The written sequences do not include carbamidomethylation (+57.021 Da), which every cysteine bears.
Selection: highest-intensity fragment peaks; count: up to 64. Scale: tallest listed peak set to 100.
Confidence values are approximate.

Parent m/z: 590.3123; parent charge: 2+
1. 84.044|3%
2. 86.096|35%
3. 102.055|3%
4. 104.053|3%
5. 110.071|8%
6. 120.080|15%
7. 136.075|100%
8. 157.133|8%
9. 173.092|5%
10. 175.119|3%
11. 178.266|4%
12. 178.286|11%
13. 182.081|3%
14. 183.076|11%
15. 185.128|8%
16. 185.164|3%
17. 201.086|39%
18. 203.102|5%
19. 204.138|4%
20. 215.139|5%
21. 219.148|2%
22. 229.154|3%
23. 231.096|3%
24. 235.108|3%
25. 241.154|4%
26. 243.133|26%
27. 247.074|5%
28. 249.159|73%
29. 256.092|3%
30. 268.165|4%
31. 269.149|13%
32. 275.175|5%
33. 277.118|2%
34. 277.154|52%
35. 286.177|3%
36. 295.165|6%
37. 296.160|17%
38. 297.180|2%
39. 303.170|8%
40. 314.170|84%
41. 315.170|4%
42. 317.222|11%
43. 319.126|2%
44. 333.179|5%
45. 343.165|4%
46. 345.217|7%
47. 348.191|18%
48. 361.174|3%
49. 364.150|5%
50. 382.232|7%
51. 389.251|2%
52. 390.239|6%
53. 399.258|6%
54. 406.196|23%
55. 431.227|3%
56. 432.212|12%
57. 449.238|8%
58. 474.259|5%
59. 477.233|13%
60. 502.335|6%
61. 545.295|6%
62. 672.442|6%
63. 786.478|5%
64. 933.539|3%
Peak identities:
y1	175.119
y3	389.251
y4	502.335
y6	672.442
y7	786.478
y8	933.539
b2	247.074
immonium L/I	86.096
immonium M	104.053
immonium F	120.080
Peptide call: MDFNGILTIR
Assignment confidence: 0.80
Measured neutral mass: 1178.610 Da

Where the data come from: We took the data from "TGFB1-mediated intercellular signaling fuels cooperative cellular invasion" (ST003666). The sample material stems from Homo sapiens. Sample details: material: conditioned medium; strain: follower subpopulation. The peptides result from digestion with trypsin. Instrument = Thermo Orbitrap Fusion Lumos Tribrid; fragmentation = HCD.